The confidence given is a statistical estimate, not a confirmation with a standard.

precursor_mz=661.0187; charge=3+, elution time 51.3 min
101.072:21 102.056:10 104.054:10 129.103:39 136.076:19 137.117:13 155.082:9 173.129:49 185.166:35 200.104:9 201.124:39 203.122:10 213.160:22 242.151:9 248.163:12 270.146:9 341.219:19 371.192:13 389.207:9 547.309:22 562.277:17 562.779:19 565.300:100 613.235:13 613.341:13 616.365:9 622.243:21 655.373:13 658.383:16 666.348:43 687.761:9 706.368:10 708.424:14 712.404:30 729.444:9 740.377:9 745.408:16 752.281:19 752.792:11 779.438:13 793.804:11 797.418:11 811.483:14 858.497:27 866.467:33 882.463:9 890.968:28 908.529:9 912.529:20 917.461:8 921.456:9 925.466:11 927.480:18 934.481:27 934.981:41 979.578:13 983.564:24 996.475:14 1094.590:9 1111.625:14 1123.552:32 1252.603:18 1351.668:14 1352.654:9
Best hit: ISSTLKVEPC[+57.0215]SLTPGYTK
P(correct): 0.99
PTMs: carbamidomethylation on C10 | Monoisotopic mass: 1980.0238 Da | Mass error: +5.3 ppm | Share of listed intensity explained: 55% | Bond coverage: 12 of 17 | Species: Homo sapiens | Residues whose order the peaks leave open: S3-T4, P9-C10, P14-Y16, T17-K18
Peak labels: y2 (248.163); y5 (565.300); y6 (666.348); y7 (779.438); y8 (866.467); y10 (1123.552); y10++ (562.277); y11 (1252.603); y12 (1351.668); y13++ (740.377); y16++ (890.968); y17++ (934.481); b2 (201.124); b4 (389.207); b7 (729.444); b8 (858.497); y1-H2O (129.103); y16-NH3++ (882.463); y17-H2O++ (925.466); b3-H2O (270.146); b4-H2O (371.192); a2 (173.129); PG internal (155.082); Imm-E (102.056); Imm-Y (136.076); y10++ M+1 (562.779); y17++ M+1 (934.981)

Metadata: Sample origin: Homo sapiens. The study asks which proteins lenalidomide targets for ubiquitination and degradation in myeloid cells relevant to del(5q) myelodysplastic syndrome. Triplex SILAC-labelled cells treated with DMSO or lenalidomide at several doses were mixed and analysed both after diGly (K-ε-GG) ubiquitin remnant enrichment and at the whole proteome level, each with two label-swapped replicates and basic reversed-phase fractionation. Protease: trypsin. Precursors were fragmented using HCD.